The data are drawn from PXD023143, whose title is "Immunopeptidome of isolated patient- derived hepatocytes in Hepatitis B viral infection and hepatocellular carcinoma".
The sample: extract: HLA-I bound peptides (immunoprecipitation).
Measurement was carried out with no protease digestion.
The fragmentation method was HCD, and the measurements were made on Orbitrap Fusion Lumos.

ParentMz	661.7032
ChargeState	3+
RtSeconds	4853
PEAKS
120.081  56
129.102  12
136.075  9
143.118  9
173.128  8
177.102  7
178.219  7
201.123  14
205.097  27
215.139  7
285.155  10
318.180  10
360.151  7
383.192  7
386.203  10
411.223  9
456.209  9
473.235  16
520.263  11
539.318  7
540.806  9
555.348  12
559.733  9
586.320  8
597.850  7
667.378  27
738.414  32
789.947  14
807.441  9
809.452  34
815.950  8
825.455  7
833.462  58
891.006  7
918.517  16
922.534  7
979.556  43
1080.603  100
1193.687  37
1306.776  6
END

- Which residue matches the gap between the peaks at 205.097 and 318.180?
  Subtraction gives 113.083, which matches the residue mass of leucine or isoleucine (L/I) (113.084).

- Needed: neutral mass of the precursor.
  Mass (neutral) 1982.088 Da, computed as (m/z − 1.00728) × 3.

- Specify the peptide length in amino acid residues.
  Its length is 20 residues.

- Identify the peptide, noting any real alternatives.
  1. FGISTGNLITGLAAGAKTYK [almost certain, 99%]

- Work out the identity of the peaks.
  120.081  F immonium
129.102  y1-H2O
136.075  Y immonium
173.128  IS-CO internal
177.102  a2
201.123  IS internal
205.097  b2
215.139  IT internal
285.155  GNL internal
318.180  b3
360.151  STGN internal
386.203  TGNL internal
411.223  y3
539.318  y4
540.806  y11 2+
667.378  y6
738.414  y7
789.947  y16 2+
809.452  y8
833.462  y17 2+
918.517  y19 2+
922.534  y9
979.556  y10
1080.603  y11
1193.687  y12
1306.776  y13